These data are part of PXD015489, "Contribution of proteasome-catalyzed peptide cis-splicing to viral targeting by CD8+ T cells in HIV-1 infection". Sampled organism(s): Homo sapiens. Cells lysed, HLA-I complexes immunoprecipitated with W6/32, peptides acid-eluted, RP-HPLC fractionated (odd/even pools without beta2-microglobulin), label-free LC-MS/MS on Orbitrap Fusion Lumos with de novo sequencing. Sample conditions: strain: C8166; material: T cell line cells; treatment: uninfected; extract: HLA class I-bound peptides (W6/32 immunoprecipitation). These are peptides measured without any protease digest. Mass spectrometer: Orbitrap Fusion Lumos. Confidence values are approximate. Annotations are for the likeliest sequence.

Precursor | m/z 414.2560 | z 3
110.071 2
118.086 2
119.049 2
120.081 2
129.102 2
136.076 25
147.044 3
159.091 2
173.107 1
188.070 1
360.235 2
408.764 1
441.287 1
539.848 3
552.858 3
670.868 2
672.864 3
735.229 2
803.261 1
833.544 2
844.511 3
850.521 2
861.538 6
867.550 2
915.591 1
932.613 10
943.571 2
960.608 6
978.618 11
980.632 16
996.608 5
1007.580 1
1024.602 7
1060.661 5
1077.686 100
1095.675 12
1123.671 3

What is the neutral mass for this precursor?
Applying (m/z − 1.00728) × 3 yields 1239.746 Da.

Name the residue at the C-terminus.
Valine [V].

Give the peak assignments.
[(118.09, "y(1)+"), (136.08, "Y immonium"), (850.52, "y(7)-NH3+"), (867.55, "y(7)+"), (980.63, "y(8)+"), (996.61, "a(8)+"), (1007.58, "b(8)-NH3+"), (1024.60, "b(8)+"), (1060.66, "y(9)-NH3+"), (1077.69, "y(9)+"), (1095.68, "a(9)+"), (1123.67, "b(9)+")]

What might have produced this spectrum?
YPLQRRPLVV (confidence 99%)

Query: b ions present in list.
b8 and b9.

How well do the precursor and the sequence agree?
Referenced to the computed m/z of 414.2557, the error is +0.8 ppm.

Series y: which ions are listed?
y1, y7, y8 and y9.

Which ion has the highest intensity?
m/z 1077.686 is y(9)+: the last 9 residues (PLQRRPLVV), charge 1+.